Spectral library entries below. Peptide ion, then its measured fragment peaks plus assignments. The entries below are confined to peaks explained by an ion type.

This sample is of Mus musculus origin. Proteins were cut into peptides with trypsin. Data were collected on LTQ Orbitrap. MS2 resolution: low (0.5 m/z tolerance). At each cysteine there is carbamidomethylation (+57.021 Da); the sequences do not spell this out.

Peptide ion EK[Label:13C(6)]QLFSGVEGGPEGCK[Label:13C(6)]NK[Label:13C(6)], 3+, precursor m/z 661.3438
398.88   6094 <b7++>
512.96   2947 <b9++>
541.22   2283 <b10++>
544.55   2103 <y10++>
593.78   10000 <y11++>
618.76   5044 <b12++ or y17+++>
652.46   3083 <b5>
747.47   2224 <y6>
791.60   2607 <b15++>
796.34   9087 <b7 or y15++>
895.40   1927 <b8>
915.69   3267 <b17++>
958.47   1283 <y9>
1186.48   1283 <y11>
Conf.: fairly high

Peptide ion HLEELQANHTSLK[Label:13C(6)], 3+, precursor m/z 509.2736
251.17   3645 <b2>
353.18   1183 <y3 or y6++>
375.77   487 <b6++>
380.17   908 <b3>
388.89   1262 <y7++>
437.30   10000 <y4-NH3>
454.39   1987 <y4>
468.28   506 <b8++>
536.92   1586 <b9++>
574.16   1060 <y10++>
587.28   739 <b10++>
638.59   4619 <y11++>
695.12   5547 <y12++>
705.38   2786 <y6>
706.38   461 <y6 iso1>
750.40   1479 <b6>
751.56   696 <b6 iso1>
776.43   3574 <y7>
777.51   809 <y7 iso1>
821.43   1049 <b7>
935.42   416 <b8>
Conf.: high

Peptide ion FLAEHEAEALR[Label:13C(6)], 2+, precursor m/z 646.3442
261.16   293 <b2>
365.39   438 <y3>
416.35   1240 <y7++>
516.35   2021 <y9++>
547.28   313 <y5-H2O>
572.68   2233 <y10++>
598.26   889 <b5>
637.52   10000 <precursor-H2O++>
694.30   1674 <y6>
727.45   506 <b6>
831.34   2957 <y7>
960.53   420 <y8>
1031.57   1356 <y9>
1111.35   292 <b10>
Conf.: high